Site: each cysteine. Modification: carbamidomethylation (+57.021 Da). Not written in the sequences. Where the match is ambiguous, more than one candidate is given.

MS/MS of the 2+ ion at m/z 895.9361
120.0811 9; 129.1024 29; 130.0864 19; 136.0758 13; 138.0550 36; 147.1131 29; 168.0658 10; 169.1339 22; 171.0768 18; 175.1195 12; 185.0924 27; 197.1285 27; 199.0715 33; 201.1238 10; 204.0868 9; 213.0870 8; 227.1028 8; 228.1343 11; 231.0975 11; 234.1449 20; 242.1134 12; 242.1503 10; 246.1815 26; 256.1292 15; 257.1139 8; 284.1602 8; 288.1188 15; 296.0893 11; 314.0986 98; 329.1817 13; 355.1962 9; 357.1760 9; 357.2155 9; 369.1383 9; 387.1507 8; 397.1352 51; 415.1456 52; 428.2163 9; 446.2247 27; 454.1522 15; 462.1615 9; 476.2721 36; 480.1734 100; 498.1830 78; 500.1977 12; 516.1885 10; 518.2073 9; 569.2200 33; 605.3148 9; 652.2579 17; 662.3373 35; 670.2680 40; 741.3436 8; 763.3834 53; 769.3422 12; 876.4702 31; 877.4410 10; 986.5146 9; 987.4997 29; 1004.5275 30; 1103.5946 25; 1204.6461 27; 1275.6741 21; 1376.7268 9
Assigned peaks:
ion	m/z
y1-H2O	129.10
y1-NH3	130.09
y1	147.11
a2	171.08
b2	199.07
int. TV	201.12
int. ET-H2O	213.09
int. VQ	228.13
int. ET	231.10
int. QI	242.15
y2	246.18
int. TGE	288.12
b3-H2O	296.09
b3	314.10
int. TVQ	329.18
y3-H2O	357.22
a4	387.15
b4-H2O	397.14
b4	415.15
y4	476.27
b5-H2O	498.18
b6-H2O	569.22
y5	605.31
y6	662.34
b7-H2O	670.27
y7	763.38
b8-H2O	769.34
y8	876.47
y9-H2O	986.51
y9-NH3	987.50
y9	1004.53
y10	1103.59
y11	1204.65
y12	1275.67
y13	1376.73
Putative peptide: [+26.0157]-DGDTTATVQITGETEVK
Certainty: fairly high, 90%
Alternatives: none found
Mods: an acetaldehyde adduct on the N-terminus
Intensity explained: 66%
Bonds covered: 14 of 16
Protein match: Surface antigen, putative (TDE_2735, Q73J41)
Organism: Treponema denticola
Residues whose order the peaks leave open: D1-G2, T14-E15

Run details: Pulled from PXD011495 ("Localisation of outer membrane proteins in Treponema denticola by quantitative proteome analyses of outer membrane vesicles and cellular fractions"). The sample under study is from Treponema denticola ATCC 35405. Recorded for this sample: strain: ATCC 35405. The proteins had been digested by trypsin. Peptides were fragmented with HCD and the spectra were recorded on Q Exactive.